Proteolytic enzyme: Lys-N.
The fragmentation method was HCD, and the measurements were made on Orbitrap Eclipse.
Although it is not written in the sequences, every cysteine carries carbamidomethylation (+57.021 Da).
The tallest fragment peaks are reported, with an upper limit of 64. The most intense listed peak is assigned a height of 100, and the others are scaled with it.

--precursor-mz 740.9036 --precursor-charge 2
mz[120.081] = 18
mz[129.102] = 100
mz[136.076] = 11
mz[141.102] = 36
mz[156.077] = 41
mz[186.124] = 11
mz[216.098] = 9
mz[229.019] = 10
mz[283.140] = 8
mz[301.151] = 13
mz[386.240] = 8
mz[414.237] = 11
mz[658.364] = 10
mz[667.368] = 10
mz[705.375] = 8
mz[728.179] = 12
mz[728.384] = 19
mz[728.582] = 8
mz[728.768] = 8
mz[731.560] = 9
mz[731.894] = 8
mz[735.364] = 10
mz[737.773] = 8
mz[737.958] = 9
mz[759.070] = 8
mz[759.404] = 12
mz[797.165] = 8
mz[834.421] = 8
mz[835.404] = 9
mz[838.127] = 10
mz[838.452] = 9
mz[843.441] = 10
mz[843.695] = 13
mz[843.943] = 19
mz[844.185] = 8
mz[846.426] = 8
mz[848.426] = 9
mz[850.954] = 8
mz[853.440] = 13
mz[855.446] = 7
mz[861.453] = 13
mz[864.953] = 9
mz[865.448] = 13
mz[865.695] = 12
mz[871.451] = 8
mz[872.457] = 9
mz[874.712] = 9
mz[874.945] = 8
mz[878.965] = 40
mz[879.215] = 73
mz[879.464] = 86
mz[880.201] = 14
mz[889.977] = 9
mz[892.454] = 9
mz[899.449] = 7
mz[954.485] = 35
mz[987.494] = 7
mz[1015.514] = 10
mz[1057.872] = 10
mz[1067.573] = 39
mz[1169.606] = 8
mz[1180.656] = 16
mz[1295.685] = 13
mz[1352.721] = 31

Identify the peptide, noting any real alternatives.
KGDIITIRTESTF
Confidence: 0.99

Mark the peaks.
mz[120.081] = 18 Imm-F
mz[129.102] = 100 ?
mz[136.076] = 11 ?
mz[141.102] = 36 ?
mz[156.077] = 41 ?
mz[186.124] = 11 b(2)
mz[216.098] = 9 ?
mz[229.019] = 10 ?
mz[283.140] = 8 b(3)-18
mz[301.151] = 13 b(3)
mz[386.240] = 8 a(4)
mz[414.237] = 11 b(4)
mz[658.364] = 10 b(12)^2
mz[667.368] = 10 ?
mz[705.375] = 8 ?
mz[728.179] = 12 ?
mz[728.384] = 19 ?
mz[728.582] = 8 ?
mz[728.768] = 8 ?
mz[731.560] = 9 ?
mz[731.894] = 8 p-18^2
mz[735.364] = 10 ?
mz[737.773] = 8 ?
mz[737.958] = 9 ?
mz[759.070] = 8 ?
mz[759.404] = 12 ?
mz[797.165] = 8 ?
mz[834.421] = 8 ?
mz[835.404] = 9 ?
mz[838.127] = 10 ?
mz[838.452] = 9 ?
mz[843.441] = 10 ?
mz[843.695] = 13 ?
mz[843.943] = 19 ?
mz[844.185] = 8 ?
mz[846.426] = 8 ?
mz[848.426] = 9 ?
mz[850.954] = 8 ?
mz[853.440] = 13 y(7)
mz[855.446] = 7 ?
mz[861.453] = 13 ?
mz[864.953] = 9 ?
mz[865.448] = 13 ?
mz[865.695] = 12 ?
mz[871.451] = 8 ?
mz[872.457] = 9 ?
mz[874.712] = 9 ?
mz[874.945] = 8 ?
mz[878.965] = 40 ?
mz[879.215] = 73 ?
mz[879.464] = 86 ?
mz[880.201] = 14 ?
mz[889.977] = 9 ?
mz[892.454] = 9 ?
mz[899.449] = 7 ?
mz[954.485] = 35 y(8)
mz[987.494] = 7 ?
mz[1015.514] = 10 ?
mz[1057.872] = 10 ?
mz[1067.573] = 39 y(9)
mz[1169.606] = 8 ?
mz[1180.656] = 16 y(10)
mz[1295.685] = 13 y(11)
mz[1352.721] = 31 ?

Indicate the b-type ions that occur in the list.
b2, b3, b4 and b12.

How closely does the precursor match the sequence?
The calculated value is m/z 740.9039, and the resulting error is -0.4 ppm.